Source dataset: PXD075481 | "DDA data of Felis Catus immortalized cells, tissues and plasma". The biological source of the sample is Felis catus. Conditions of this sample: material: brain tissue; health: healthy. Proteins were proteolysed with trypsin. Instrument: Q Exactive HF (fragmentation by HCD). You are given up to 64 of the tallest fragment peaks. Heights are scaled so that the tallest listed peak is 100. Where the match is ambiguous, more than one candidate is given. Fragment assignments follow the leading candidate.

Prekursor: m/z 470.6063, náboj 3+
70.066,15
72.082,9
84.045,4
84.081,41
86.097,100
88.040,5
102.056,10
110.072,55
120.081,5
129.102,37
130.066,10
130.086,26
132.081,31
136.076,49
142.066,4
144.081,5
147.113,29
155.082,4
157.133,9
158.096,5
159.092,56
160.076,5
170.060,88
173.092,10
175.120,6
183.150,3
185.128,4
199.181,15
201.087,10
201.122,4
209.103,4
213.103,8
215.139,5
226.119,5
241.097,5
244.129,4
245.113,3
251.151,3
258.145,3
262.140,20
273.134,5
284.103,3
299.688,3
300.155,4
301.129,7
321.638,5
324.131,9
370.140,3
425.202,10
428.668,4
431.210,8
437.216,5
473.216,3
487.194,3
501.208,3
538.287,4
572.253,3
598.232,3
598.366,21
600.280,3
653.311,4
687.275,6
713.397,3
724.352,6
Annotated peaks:
ion	m/z
y1 +K	147.11
b2 +LA	185.13
y1-H2O	129.10
y1-NH3	130.09
y2-H2O	258.15
y2-NH3++	130.07
a2	157.13
imm. E-H2O	84.05
imm. K-NH3	84.08
imm. L/I	86.10
imm. E	102.06
imm. H	110.07
Proposed sequence: LAELSLHLKEEK, 60%
Observed mass: 1408.797 Da
Likely co-fragmented peptide: WAEYHADIYDK (3+, m/z 470.88): y2 262.14, y3 425.20, y4 538.29, y5 653.31, y6 724.35